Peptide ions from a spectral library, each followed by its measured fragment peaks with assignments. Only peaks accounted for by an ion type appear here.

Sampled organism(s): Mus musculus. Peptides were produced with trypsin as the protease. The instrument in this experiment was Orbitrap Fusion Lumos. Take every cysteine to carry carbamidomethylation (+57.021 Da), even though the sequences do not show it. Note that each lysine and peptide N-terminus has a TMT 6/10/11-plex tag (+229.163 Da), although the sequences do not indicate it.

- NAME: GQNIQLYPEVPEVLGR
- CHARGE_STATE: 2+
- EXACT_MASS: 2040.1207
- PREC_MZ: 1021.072
Mass | Relative | Ion
136.076 | 25 | immonium Y
175.119 | 27 | y1
215.114 | 7 | y2-NH3
230.171 | 100 | intact tag
232.141 | 7 | y2
287.192 | 5 | b1
326.172 | 18 | int(PEV)
345.225 | 5 | y3
415.250 | 6 | b2
444.293 | 5 | y4
501.299 | 9 | a3
529.293 | 27 | b3
614.382 | 15 | a4
642.378 | 10 | b4
670.388 | 10 | y6
742.441 | 5 | a5
769.458 | 8 | y7
770.437 | 29 | b5
883.519 | 19 | b6
995.552 | 11 | y9
1046.582 | 9 | b7
1271.698 | 5 | y11
1399.764 | 6 | y12
Estimated confidence: 99%

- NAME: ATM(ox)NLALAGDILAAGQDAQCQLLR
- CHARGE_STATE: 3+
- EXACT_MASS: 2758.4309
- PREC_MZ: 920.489
Mass | Relative | Ion
133.043 | 42 | immonium C(cam)
158.093 | 13 | y1-NH3
175.119 | 56 | y1
230.170 | 73 | intact tag
244.093 | 21 | int(AGD)
357.176 | 15 | int(LAGD)
401.288 | 14 | y3
402.180 | 10 | int(CQL)
417.154 | 9 | int(QCQ)
599.335 | 15 | b4-CH4SO
663.334 | 50 | b4
712.420 | 18 | b5-CH4SO
776.416 | 35 | b5
783.457 | 27 | b6-CH4SO
847.455 | 100 | b6
888.472 | 51 | y7
896.543 | 11 | b7-CH4SO
960.539 | 24 | b7
967.578 | 11 | b8-CH4SO
1131.557 | 14 | y9
1139.628 | 22 | b10-CH4SO
1188.573 | 49 | y10
1203.625 | 47 | b10
1259.613 | 28 | y11
1330.649 | 21 | y12
Estimated confidence: 99%

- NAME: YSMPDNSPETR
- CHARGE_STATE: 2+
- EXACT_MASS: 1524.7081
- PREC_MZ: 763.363
Mass | Relative | Ion
136.076 | 18 | immonium Y
158.093 | 14 | y1-NH3
175.119 | 27 | y1
230.171 | 100 | intact tag
276.167 | 29 | y2
365.239 | 22 | a1
393.234 | 18 | b1
452.272 | 6 | a2
480.267 | 20 | b2
485.236 | 10 | y4-NH3
502.263 | 5 | y4
583.311 | 10 | a3
611.307 | 14 | b3
686.316 | 5 | y6-NH3
703.338 | 24 | y6
823.387 | 11 | b5
915.419 | 10 | y8
1133.489 | 8 | y10
Estimated confidence: 99%

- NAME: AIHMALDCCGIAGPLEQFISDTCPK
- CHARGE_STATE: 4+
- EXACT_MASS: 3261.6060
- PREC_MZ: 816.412
Mass | Relative | Ion
120.081 | 31 | immonium F
133.043 | 10 | immonium C(cam)
155.082 | 8 | int(GP)
183.149 | 19 | int(PL-CO)
203.067 | 3 | int(SD)
211.144 | 11 | int(PL)
218.060 | 2 | int(CG)
226.119 | 7 | int(AGP)
230.171 | 30 | intact tag
237.168 | 5 | y2++
240.098 | 8 | int(EQ-H2O)
243.134 | 2 | int(LE)
248.140 | 3 | int(QF-CO)
258.109 | 5 | int(EQ)
268.166 | 8 | int(GPL)
276.135 | 2 | int(QF)
276.179 | 15 | b3++
301.208 | 6 | b1
317.185 | 3 | y3++
331.144 | 3 | int(CGI)
340.188 | 11 | int(PLE)
341.700 | 12 | b4++
376.277 | 34 | y1
377.218 | 22 | b5++
378.091 | 3 | int(CCG)
386.297 | 3 | a2
397.209 | 6 | int(GPLE)
414.292 | 15 | b2
433.761 | 11 | b6++
468.246 | 7 | int(PLEQ)
473.329 | 100 | y2
491.274 | 23 | b7++
493.119 | 3 | int(DCCG)
523.356 | 3 | a3
551.352 | 27 | b3
571.290 | 8 | b8++
633.361 | 17 | y3
651.306 | 7 | b9++
654.397 | 2 | a4
679.816 | 63 | b10++
682.392 | 22 | b4
734.409 | 17 | y4
736.358 | 21 | b11++
753.430 | 22 | b5
771.877 | 12 | b12++
800.387 | 12 | b13++
831.427 | 3 | y5-H2O
849.433 | 8 | y5
866.513 | 13 | b6
918.458 | 5 | y6-H2O
936.468 | 24 | y6
981.541 | 19 | b7
1031.543 | 3 | y7-H2O
1049.553 | 7 | y7
1141.574 | 4 | b8
1358.625 | 4 | b10
1359.631 | 6 | b10 isotope
1443.716 | 4 | a11
1471.710 | 5 | b11
1542.747 | 4 | b12
1543.746 | 5 | b12 isotope
1599.766 | 3 | b13
Estimated confidence: 99%

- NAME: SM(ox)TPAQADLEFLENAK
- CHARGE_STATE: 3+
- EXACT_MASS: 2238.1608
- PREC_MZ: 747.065
Mass | Relative | Ion
120.081 | 32 | immonium F
230.171 | 100 | intact tag
297.156 | 12 | int(PAQ)
315.131 | 7 | int(QAD)
376.277 | 58 | y1
447.314 | 21 | y2
464.238 | 6 | b2
483.221 | 6 | int(PAQAD)
501.288 | 6 | b3-CH4SO
537.292 | 6 | a3
561.357 | 26 | y3
565.287 | 43 | b3
669.379 | 7 | b5-CH4SO
672.389 | 6 | y4-H2O
673.375 | 7 | y4-NH3
690.400 | 32 | y4
705.382 | 4 | a5
733.377 | 24 | b5
797.439 | 6 | b6-CH4SO
803.485 | 13 | y5
861.435 | 18 | b6
932.472 | 6 | b7
950.556 | 6 | y6
983.501 | 17 | b8-CH4SO
1047.500 | 34 | b8
1225.629 | 5 | b10-CH4SO
1289.625 | 6 | b10
Estimated confidence: 99%

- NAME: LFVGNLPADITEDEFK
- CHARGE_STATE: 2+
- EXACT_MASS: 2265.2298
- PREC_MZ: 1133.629
Mass | Relative | Ion
120.081 | 7 | immonium F
172.072 | 4 | int(GN)
230.171 | 100 | intact tag
271.141 | 5 | int(VGN)
284.125 | 21 | int(PAD)
315.260 | 37 | a1
343.255 | 60 | b1
376.277 | 29 | y1
397.210 | 5 | int(LPAD)
462.328 | 15 | a2
490.324 | 57 | b2
523.344 | 13 | y2
561.398 | 7 | a3
589.392 | 19 | b3
634.379 | 4 | y3-H2O
646.414 | 21 | b4
652.388 | 18 | y3
732.463 | 20 | a5
760.457 | 37 | b5
767.415 | 7 | y4
845.544 | 6 | a6
873.542 | 8 | b6
997.508 | 4 | y6
998.510 | 5 | y6 isotope
1110.589 | 7 | y7
1393.703 | 4 | y10
Estimated confidence: 99%